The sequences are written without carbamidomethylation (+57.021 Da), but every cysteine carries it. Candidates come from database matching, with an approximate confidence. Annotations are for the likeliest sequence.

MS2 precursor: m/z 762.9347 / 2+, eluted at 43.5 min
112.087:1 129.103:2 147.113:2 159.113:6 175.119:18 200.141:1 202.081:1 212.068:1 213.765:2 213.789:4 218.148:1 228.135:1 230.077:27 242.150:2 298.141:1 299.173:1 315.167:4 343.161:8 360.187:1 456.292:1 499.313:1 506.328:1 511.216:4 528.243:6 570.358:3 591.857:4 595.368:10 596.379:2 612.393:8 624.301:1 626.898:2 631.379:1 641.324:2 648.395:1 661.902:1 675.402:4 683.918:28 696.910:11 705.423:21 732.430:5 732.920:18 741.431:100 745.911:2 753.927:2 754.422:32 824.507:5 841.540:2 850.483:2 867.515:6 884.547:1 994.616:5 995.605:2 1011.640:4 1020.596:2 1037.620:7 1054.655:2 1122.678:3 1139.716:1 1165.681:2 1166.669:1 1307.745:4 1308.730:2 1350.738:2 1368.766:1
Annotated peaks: y1 +R = 175.119 | y5 = 612.393 | y7 +TK(+43.01) = 884.547 | y8++ +I = 499.313 | y9 +G = 1054.655 | y10++ +Q = 591.857 | y11++ +I = 648.395 | y12++ +N = 705.423 | b2 +DN = 230.077 | b3 +I = 343.161 | b5 +QG = 528.243 | b6 +I = 641.324 | b12 = 1350.738 | y5-NH3 = 595.368 | y7-NH3 = 867.515 | y9-NH3 = 1037.620 | y10-NH3 = 1165.681 | y12-NH3++ = 696.910 | b2-H2O = 212.068 | b5-NH3 = 511.216 | b6-NH3 = 624.301 | a2 = 202.081 | a3 = 315.167 | parent-H2O++ = 753.927 | parent-NH3++ = 754.422 | int. NI-CO = 200.141 | int. NI = 228.135 | int. IQ = 242.150 | int. IQG = 299.173 | imm R-NH3 = 112.087
Candidate: DNIQGITK(+43.01)PAIRR
Assignment confidence: 90%
Other possibilities: none found
Elemental formula: C64H113N23O20 | Cleavages seen: 8 of 12 | Precursor neutral mass: 1523.855 Da | Stretches of unproven order: T7-K8, P9-R12

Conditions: Species of origin: Dreissena polymorpha. Proteins were subjected to digestion with trypsin. These spectra were measured on Q Exactive.